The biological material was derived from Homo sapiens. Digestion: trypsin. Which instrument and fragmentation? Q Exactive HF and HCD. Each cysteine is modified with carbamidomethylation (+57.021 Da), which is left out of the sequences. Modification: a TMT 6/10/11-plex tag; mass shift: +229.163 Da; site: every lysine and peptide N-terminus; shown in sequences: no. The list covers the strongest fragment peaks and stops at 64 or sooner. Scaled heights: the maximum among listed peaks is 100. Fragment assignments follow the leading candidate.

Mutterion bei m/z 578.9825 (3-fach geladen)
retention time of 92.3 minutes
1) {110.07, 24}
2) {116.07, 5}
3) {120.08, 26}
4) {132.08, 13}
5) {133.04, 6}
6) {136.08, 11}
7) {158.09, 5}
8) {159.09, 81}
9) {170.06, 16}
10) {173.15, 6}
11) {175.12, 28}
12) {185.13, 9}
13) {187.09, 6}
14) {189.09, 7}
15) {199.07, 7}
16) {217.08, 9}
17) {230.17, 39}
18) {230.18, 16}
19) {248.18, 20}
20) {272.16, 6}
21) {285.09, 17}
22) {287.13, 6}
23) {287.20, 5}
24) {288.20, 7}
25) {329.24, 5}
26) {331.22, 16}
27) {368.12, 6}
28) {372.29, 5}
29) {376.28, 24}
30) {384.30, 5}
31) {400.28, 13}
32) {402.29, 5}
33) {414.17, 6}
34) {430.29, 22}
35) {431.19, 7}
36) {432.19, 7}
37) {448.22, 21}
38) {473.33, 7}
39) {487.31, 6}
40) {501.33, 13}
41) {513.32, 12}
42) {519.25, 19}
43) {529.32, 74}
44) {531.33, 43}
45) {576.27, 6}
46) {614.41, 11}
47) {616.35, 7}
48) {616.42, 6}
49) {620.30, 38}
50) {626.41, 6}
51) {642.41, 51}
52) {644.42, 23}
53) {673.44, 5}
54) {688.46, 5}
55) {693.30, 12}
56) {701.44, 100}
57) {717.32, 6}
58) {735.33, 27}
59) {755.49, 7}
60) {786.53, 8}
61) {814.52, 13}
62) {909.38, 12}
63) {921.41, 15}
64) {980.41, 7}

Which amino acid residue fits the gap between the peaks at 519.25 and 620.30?
Measured gap 101.05 versus residue mass 101.05: a match to threonine (T).

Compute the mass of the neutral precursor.
1733.926 Da [(m/z − 1.00728) × 3].

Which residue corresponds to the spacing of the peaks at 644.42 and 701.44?
Delta = 57.02; match: glycine (G) (residue mass 57.02).

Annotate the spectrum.
- 175.12: y1 +R
- 448.22: y4 +GSE
- 519.25: y5 +A
- 620.30: y6 +T
- 735.33: y7 +D
- 921.41: y8 +W
- 331.22: b1 +T
- 430.29: b2 +V
- 531.33: b3 +T
- 644.42: b4 +L
- 701.44: b5 +G
- 814.52: b6 +I
- 158.09: y1-17
- 287.13: y2-17
- 431.19: y4-17
- 717.32: y7-18
- 513.32: b3-18
- 626.41: b4-18
- 402.29: a2
- 616.42: a4
- 673.44: a5
- 786.53: a6
- 189.09: int. DT-28
- 199.07: int. DT-18
- 217.08: int. DT
- 272.16: int. TLG
- 159.09: immonium W
- 230.17: intact tag

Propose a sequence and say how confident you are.
- TVTLGIWDTAGSER 99%

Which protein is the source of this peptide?
Ras-related protein Rab-24 (RAB24, Q969Q5), residues 56 to 69.

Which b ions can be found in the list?
b1, b2, b3, b4, b5 and b6.

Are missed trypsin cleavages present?
None present.

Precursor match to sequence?
Referenced to the computed m/z of 578.9790, the error is +6.1 ppm.